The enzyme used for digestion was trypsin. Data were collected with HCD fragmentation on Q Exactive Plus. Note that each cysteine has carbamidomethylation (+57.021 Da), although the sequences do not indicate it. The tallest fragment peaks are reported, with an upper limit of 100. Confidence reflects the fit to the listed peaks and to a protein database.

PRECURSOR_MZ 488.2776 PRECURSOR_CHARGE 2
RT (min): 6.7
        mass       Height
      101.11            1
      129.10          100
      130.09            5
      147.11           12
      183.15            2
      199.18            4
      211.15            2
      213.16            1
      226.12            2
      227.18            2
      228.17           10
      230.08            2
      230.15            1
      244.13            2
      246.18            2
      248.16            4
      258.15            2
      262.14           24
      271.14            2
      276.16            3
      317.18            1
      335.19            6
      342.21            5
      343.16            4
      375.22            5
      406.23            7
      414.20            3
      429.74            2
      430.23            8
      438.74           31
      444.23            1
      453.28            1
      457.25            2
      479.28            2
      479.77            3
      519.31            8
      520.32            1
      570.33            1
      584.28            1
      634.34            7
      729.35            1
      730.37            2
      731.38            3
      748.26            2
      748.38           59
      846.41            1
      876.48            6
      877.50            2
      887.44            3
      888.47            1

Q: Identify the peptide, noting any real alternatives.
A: VKNDIASTK (prob. 0.99)

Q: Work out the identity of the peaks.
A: 147.11 y1, 248.16 y2, 335.19 y3, 406.23 y4, 519.31 y5, 634.34 y6, 748.38 y7, 876.48 y8, 438.74 y8²⁺, 228.17 b2, 129.10 y1-H2O, 130.09 y1-NH3, 230.15 y2-H2O, 317.18 y3-H2O, 730.37 y7-H2O, 429.74 y8-H2O²⁺, 430.23 y8-NH3²⁺, 211.15 b2-NH3, 230.08 int. ND, 343.16 int. NDI, 414.20 int. NDIA, 101.11 Imm-K